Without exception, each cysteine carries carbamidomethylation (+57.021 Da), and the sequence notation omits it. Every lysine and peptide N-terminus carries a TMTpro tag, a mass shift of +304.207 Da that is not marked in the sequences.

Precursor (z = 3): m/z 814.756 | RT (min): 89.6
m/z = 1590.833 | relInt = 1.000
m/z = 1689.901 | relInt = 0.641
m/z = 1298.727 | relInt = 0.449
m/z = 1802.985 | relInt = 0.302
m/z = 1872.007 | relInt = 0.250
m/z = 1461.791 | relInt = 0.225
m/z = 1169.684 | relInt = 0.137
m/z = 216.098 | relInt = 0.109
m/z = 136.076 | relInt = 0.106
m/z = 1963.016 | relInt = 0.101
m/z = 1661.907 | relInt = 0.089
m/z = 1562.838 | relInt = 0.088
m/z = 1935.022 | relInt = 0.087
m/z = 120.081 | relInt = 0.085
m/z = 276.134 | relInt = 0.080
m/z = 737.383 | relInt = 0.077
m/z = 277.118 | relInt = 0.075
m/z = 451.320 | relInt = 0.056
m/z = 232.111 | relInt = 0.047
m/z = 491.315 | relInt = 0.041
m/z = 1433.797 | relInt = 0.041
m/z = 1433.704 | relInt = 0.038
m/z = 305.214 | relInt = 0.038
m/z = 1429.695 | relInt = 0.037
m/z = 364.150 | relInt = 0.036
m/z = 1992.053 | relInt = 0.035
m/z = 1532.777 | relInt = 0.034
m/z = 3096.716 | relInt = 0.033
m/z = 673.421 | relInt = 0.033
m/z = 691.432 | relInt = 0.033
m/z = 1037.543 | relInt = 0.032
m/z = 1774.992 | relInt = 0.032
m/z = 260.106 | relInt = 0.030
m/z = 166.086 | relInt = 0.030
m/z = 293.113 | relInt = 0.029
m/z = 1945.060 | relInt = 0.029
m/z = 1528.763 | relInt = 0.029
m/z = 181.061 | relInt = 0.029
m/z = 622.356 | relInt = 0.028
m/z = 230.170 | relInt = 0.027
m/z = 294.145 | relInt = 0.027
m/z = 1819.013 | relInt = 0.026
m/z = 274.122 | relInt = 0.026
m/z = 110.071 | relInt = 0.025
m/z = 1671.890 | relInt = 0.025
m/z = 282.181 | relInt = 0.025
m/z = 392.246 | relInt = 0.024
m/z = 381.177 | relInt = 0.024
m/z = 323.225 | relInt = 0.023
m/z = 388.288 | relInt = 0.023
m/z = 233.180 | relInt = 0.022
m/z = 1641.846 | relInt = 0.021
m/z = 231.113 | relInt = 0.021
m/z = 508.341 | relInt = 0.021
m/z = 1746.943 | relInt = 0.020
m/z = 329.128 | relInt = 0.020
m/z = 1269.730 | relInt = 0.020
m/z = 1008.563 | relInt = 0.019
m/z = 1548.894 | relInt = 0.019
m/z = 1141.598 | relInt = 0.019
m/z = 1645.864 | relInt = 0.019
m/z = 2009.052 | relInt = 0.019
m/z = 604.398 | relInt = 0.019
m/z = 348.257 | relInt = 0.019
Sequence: SVMDKEYEVLCVSQF (very high)
Calculated mass: 2441.2468 Da
Bond coverage: 14 of 14
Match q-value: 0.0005
Neutral mass: 2441.246 Da
Termini: one end was not made by the enzyme
Identified fragments: 120.081 imm F; 136.076 imm Y; 166.086 y1; 216.098 internal SQ; 232.111 internal CV-CO; 260.106 internal CV; 274.122 internal LC; 276.134 y2-H2O; 277.118 y2-NH3; 293.113 internal EY; 294.145 y2; 305.214 intact tag; 364.150 y3-NH3; 381.177 y3; 392.246 b1; 491.315 b2; 622.356 b3; 737.383 b4; 1169.684 b5; 1298.727 b6; 1433.797 a7; 1461.791 b7; 1562.838 a8; 1590.833 b8; 1661.907 a9; 1671.890 b9-H2O; 1689.901 b9; 1774.992 a10; 1802.985 b10; 1935.022 a11; 1963.016 b11

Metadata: organism=Rattus norvegicus. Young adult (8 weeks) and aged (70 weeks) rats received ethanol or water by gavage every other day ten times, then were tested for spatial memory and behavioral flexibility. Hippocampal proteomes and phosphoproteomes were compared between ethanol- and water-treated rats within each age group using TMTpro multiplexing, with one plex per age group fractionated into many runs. The sample: material: hippocampus; time: aged (70 weeks old at start); tmt mix: ethanol gavage and water gavage rats; fraction: 1. The enzyme used for digestion was trypsin. Mass spectrometer: Q Exactive HF.